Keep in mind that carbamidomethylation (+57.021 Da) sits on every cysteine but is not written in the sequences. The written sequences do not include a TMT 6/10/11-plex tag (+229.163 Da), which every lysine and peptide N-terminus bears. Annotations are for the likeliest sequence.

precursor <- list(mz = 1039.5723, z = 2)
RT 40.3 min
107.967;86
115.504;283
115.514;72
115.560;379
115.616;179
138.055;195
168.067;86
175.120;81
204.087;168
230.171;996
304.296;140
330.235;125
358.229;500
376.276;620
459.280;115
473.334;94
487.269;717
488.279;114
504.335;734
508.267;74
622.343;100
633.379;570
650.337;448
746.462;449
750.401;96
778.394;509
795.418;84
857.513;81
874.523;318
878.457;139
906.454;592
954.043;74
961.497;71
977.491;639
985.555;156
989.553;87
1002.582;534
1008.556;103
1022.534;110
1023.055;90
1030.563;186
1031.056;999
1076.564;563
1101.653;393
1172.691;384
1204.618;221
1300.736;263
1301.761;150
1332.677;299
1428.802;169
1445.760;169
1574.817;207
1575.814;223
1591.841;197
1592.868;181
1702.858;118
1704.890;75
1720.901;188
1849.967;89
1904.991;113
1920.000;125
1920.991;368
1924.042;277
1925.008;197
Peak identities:
376.276,y1 +K
504.335,y2 +Q
633.379,y3 +E
746.462,y4 +L
874.523,y5 +Q
1002.582,y6 +Q
1101.653,y7 +V
1172.691,y8 +A
1300.736,y9 +Q
1428.802,y10 +Q
1720.901,y12 +EY
358.229,b1 +Q
487.269,b2 +E
650.337,b3 +Y
778.394,b4 +Q
906.454,b5 +Q
977.491,b6 +A
1076.564,b7 +V
1204.618,b8 +Q
1332.677,b9 +Q
1445.760,b10 +L
1574.817,b11 +E
1702.858,b12 +Q
985.555,y6-NH3
330.235,a1
459.280,a2
622.343,a3
750.401,a4
878.457,a5
1030.563,precursor-H2O++
1031.056,precursor-NH3++
230.171,intact tag
1575.814,b11 13C
Rank 1: QEYQQAVQQLEQK
Est. probability: 99%
Modifications: only the fixed ones | Error: +4.4 ppm | Share of listed intensity explained: 74% | Cleavages seen: 12 of 12 | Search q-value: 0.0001 | Protein: Nucleobindin-2 (Nucb2, Q9JI85) | Position in protein: 387-399 | Protein's organism: Rattus norvegicus

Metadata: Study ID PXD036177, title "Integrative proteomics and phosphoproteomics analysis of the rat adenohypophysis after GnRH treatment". In terms of species, the sample is from Rattus norvegicus. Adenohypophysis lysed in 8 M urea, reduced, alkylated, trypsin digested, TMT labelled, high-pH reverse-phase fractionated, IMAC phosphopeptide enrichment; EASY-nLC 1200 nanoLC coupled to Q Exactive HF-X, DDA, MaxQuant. Sample conditions: material: adenohypophysis; multiplexed conditions: negative control and GnRH (gonadorelin) treated. Digestion of the proteins employed trypsin. Peptide fragmentation: HCD.